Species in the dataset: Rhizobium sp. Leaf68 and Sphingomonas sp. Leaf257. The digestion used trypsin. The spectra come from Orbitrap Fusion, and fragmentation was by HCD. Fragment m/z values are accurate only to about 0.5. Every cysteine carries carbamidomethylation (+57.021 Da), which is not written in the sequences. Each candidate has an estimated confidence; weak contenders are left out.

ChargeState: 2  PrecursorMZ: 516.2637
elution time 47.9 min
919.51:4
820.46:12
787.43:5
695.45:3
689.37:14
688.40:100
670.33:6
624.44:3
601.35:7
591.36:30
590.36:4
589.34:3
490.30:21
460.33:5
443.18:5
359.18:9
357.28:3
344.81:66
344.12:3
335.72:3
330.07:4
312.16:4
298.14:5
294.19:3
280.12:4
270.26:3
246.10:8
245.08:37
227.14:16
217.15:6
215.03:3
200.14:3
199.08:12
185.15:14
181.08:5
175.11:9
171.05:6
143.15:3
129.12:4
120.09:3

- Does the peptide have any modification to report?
  None.

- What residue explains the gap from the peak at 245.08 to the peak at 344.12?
  Difference 99.04, in line with valine (V) (residue mass 99.07).

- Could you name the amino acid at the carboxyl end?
  Residue: arginine (R).

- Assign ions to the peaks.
  y(1) +R 175.11, y(3) +LA 359.18, y(4) +M 490.30, y(5) +T 591.36, y(6) +P 688.40, y(6)++ 344.81, y(7) +V 787.43, b(2) +ED 245.08, b(3) +V 344.12, y(6)-H2O 670.33, b(2)-H2O 227.14, a(2) 217.15, y(6) isotope 689.37

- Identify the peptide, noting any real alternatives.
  {"EDVPTMLAR": "99%"}

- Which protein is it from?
  DNA starvation/stationary phase protection protein (N4G62_00240, A0ABU5LKJ4, Sphingomonas sanguinis), residues 122 to 130.

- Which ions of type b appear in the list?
  b2 and b3.

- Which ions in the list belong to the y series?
  y1, y3, y4, y5, y6 and y7.

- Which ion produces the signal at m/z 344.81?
  m/z 344.81 corresponds to y(6)++, i.e. the last 6 residues (PTMLAR), charge 2+.